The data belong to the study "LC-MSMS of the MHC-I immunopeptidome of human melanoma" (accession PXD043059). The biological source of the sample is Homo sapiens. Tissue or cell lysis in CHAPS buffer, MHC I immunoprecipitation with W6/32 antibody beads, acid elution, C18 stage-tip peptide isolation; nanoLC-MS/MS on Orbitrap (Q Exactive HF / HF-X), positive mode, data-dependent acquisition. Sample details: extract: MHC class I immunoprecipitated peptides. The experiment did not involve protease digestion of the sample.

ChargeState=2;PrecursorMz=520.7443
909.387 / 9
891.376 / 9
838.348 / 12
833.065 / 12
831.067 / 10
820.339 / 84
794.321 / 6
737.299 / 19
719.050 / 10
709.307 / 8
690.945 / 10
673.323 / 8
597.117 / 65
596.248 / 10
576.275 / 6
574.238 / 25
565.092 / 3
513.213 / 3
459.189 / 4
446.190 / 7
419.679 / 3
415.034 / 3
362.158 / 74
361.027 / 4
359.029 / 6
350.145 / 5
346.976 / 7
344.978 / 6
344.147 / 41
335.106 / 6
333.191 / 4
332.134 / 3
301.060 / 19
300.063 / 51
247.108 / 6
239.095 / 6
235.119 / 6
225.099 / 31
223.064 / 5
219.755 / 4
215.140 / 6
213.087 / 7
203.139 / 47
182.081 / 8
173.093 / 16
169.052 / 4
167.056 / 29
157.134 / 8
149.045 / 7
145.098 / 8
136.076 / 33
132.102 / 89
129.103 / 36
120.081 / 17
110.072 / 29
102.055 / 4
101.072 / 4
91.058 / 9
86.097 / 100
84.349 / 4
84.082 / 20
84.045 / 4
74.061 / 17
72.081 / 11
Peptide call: SHHPDYTAL 0.99
Modifications: none | Molecular formula: C46H65N13O15 | Monoisotopic mass: 1039.4723 Da | Share of listed intensity explained: 61% | Bond coverage: 6 of 8 | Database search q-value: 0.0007 | From protein: Leucine zipper putative tumor suppressor 1 (LZTS1, Q9Y250) | Position in protein: 77-85 | Order taken from the database: S1-H2, P4-D5
Annotation: 74.061 imm. T; 86.097 imm. L/I; 110.072 imm. H; 132.102 y1+; 136.076 imm. Y; 145.098 int(TA-CO); 173.093 int(TA); 203.139 y2+; 213.087 int(PD); 225.099 b2+; 235.119 int(HP); 344.147 b3-H2O+; 350.145 int(HPD); 362.158 b3+; 419.679 b7++; 446.190 b8-H2O++; 513.213 int(HPDY); 574.238 b5+; 709.307 a6+; 737.299 b6+; 820.339 b7-H2O+; 838.348 b7+; 891.376 b8-H2O+; 909.387 b8+